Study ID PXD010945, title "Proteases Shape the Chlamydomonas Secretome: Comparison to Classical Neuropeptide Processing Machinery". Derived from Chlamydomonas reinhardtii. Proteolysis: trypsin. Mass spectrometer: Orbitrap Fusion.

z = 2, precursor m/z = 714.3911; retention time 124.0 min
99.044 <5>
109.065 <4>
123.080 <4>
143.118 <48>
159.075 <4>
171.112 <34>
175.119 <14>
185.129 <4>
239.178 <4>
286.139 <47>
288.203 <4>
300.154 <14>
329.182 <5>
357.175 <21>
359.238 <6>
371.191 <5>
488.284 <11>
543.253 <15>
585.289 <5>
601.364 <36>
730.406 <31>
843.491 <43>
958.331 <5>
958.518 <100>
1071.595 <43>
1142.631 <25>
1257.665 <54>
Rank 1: AVDALDLELEALR (prob. 99%)
Chemical formula: C62H106N16O22
Calculated mass: 1426.7668 Da
Precursor error: +0.6 ppm
Explained intensity: 92%
Protein: Chloroplast vesicle-inducing protein in plastids 1 (CHLRE_13g583550v5, Q66YD0)
Protein positions: 270-282
Peaks accounted for: 958.518 y8+, 1257.665 y11+, 143.118 a2+, 286.139 b3+, 843.491 y7+, 1071.595 y9+, 601.364 y5+, 171.112 b2+, 730.406 y6+, 1142.631 y10+, 357.175 b4+, 175.119 y1+, 300.154 internal DAL, 488.284 y4+, 359.238 y3+, 585.289 b6+, 329.182 a4+, 288.203 y2+, 185.129 internal AL